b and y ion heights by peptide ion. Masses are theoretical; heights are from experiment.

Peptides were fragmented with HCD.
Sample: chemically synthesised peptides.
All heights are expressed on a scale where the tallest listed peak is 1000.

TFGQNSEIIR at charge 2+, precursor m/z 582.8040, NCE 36
175.119 (187) [y1]
249.123 (172) [b2]
288.203 (91) [y2]
306.145 (31) [b3]
401.287 (113) [y3]
430.235 (3) [y7++]
434.203 (7) [b4]
530.330 (76) [y4]
617.362 (171) [y5]
731.405 (312) [y6]
859.463 (112) [y7]
916.485 (1000) [y8]
1063.553 (33) [y9]

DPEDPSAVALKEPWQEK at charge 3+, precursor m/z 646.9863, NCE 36
147.113 (145) [y1]
213.087 (471) [b2]
276.155 (138) [y2]
342.130 (553) [b3]
344.177 (39) [y5++]
404.214 (157) [y3]
457.157 (235) [b4]
472.745 (55) [y7++]
529.287 (28) [y8++]
564.806 (47) [y9++]
590.293 (133) [y4]
614.340 (58) [y10++]
641.241 (12) [b6]
649.859 (58) [y11++]
687.346 (1000) [y5]
693.375 (77) [y12++]
712.278 (82) [b7]
741.901 (229) [y13++]
768.372 (13) [b14++]
811.347 (46) [b8]
816.389 (225) [y6]
863.936 (24) [y15++]
882.384 (27) [b9]
912.462 (27) [y16++]
944.484 (307) [y7]
1057.568 (188) [y8]
1128.605 (288) [y9]
1227.673 (89) [y10]
1298.710 (33) [y11]
1385.742 (23) [y12]

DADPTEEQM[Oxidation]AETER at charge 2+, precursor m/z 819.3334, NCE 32
175.119 (120) [y1]
187.071 (280) [b2]
302.098 (192) [b3]
304.162 (66) [y2]
399.151 (57) [b4]
405.209 (268) [y3]
440.695 (18) [y7++]
500.199 (36) [b5]
505.216 (9) [y8++]
534.252 (169) [y4]
569.738 (14) [y9++]
605.289 (267) [y5]
620.262 (46) [y10++]
629.241 (51) [b6]
668.788 (1000) [y11++]
726.301 (72) [y12++]
752.324 (220) [y6]
758.284 (65) [b7]
880.383 (293) [y7]
886.342 (26) [b8]
1009.425 (384) [y8]
1033.378 (17) [b9]
1138.468 (321) [y9]
1239.516 (192) [y10]
1336.568 (213) [y11]
1451.595 (19) [y12]

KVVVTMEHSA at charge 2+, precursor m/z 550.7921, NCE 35
177.087 (172) [y2]
228.171 (343) [b2]
314.146 (947) [y3]
327.239 (258) [b3]
426.307 (91) [b4]
443.188 (247) [y4]
462.752 (223) [b8++]
506.268 (79) [b9++]
527.355 (29) [b5]
574.229 (211) [y5]
658.396 (59) [b6]
675.277 (594) [y6]
774.345 (513) [y7]
787.438 (224) [b7]
873.413 (1000) [y8]
924.497 (60) [b8]
972.482 (298) [y9]

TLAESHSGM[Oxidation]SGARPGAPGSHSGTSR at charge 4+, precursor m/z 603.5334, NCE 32
215.139 (344) [b2]
286.176 (114) [b3]
322.659 (121) [y6++]
415.219 (55) [b4]
420.220 (171) [y4]
443.212 (91) [y9++]
507.242 (402) [y11++]
507.252 (402) [y5]
555.768 (52) [y12++]
562.597 (53) [y18+++]
591.608 (162) [y19+++]
635.627 (56) [b20+++]
637.294 (249) [y20+++]
639.310 (92) [b6]
644.311 (41) [y6]
666.305 (275) [y21+++]
697.848 (43) [y15++]
709.319 (103) [y22+++]
732.998 (1000) [y23+++]
741.364 (85) [y16++]
840.892 (42) [b18++]
843.392 (131) [y18++]
884.408 (178) [b19++]
885.417 (92) [y9]
886.908 (211) [y19++]

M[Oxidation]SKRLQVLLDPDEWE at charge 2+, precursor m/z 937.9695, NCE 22
148.060 (75) [y1]
334.140 (114) [y2]
675.262 (1000) [y5]
706.882 (238) [b12++]
771.403 (415) [b13++]
790.289 (188) [y6]
859.482 (110) [b7]
864.443 (567) [b14++]
864.452 (567) [y14++]
903.373 (80) [y7]
972.566 (95) [b8]
1016.457 (78) [y8]
1085.650 (236) [b9]
1200.677 (966) [b10]

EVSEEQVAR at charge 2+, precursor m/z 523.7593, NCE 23
175.119 (184) [y1]
229.118 (286) [b2]
246.156 (292) [y2]
345.224 (169) [y3]
409.704 (371) [y7++]
473.283 (283) [y4]
602.326 (310) [y5]
731.368 (146) [y6]
818.400 (1000) [y7]